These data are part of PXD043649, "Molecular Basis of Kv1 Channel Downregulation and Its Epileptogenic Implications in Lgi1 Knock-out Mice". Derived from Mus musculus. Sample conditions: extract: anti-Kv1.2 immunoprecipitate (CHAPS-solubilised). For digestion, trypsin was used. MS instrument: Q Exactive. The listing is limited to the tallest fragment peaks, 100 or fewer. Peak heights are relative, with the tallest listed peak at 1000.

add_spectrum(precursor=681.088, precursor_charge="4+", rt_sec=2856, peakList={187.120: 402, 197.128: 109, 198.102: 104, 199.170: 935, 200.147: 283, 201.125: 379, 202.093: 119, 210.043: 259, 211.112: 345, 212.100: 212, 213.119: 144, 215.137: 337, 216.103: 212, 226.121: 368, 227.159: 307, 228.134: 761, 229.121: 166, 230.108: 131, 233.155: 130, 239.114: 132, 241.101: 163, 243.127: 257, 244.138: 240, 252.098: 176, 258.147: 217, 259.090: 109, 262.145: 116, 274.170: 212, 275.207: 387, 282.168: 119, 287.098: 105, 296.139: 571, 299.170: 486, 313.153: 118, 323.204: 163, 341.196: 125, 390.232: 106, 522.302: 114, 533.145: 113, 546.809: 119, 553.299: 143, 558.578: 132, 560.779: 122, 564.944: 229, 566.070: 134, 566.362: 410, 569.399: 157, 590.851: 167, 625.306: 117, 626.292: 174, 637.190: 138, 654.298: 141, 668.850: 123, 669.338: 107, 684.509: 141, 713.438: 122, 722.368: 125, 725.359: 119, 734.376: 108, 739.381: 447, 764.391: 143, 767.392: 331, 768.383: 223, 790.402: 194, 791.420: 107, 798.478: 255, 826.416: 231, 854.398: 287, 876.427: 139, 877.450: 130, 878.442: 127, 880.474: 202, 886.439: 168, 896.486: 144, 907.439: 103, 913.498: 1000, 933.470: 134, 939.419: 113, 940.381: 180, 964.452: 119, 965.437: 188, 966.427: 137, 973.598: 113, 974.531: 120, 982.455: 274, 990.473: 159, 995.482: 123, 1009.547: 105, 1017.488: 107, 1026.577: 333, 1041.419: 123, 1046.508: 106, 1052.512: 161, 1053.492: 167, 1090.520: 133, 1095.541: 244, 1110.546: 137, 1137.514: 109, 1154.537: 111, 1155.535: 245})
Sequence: none found